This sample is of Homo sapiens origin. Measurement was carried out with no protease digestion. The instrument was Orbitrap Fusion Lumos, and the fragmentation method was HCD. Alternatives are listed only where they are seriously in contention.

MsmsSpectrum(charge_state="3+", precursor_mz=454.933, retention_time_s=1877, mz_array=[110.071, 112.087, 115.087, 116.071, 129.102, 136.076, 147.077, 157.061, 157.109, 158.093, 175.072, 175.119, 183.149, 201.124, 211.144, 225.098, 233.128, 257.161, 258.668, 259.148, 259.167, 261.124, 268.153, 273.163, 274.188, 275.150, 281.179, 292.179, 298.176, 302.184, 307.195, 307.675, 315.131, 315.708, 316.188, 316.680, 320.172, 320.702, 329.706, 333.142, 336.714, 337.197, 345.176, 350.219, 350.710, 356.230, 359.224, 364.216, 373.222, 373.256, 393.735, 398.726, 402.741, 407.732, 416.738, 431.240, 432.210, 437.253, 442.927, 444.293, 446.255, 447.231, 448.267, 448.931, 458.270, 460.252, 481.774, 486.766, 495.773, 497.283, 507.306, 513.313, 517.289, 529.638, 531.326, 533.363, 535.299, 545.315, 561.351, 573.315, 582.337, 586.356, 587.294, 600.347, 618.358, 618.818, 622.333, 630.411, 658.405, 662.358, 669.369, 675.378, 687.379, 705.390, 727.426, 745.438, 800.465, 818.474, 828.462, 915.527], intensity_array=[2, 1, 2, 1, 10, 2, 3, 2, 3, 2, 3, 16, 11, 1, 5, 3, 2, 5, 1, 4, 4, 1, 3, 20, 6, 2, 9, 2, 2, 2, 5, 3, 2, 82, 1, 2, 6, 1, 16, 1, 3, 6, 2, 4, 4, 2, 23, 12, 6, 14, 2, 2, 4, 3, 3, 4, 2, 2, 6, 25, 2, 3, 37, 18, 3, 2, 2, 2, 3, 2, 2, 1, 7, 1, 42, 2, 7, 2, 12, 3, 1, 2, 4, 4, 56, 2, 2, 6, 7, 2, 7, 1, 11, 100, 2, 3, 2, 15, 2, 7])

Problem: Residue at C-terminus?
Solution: Arginine, i.e. R.

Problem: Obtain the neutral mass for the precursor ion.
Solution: 1361.777 Da, obtained as 3 × (m/z − 1.00728).

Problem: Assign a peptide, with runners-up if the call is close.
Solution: {"RYKPLSSSAVVR": "99%"}

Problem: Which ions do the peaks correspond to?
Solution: immonium R-NH3 (112.087), immonium Y (136.076), int. SS-CO (147.077), int. SS-H2O (157.061), y1-H2O (157.109), y1-NH3 (158.093), int. SS (175.072), y1 (175.119), int. PL-CO (183.149), int. LS (201.124), int. PL (211.144), y2-NH3 (257.161), b4^2 (273.163), y2 (274.188), a2 (292.179), int. PLS (298.176), b2 (320.172), b5-H2O^2 (320.702), b5^2 (329.706), int. SSSA (333.142), int. SSAV (345.176), y3-NH3 (356.230), b6-H2O^2 (364.216), b6^2 (373.222), y3 (373.256), b7-H2O^2 (407.732), b7^2 (416.738), b3-NH3 (431.240), y4 (444.293), b3 (448.267), precursor-H2O^3 (448.931), y9^2 (458.270), b8^2 (460.252), b9-H2O^2 (486.766), b9^2 (495.773), y5-H2O (513.313), y5 (531.326), b4 (545.315), y6-H2O (600.347), y6 (618.358), a5 (630.411), b5 (658.405), y7-H2O (687.379), y7 (705.390), b6-H2O (727.426), b6 (745.438), y8-H2O (800.465), y8 (818.474), y9 (915.527)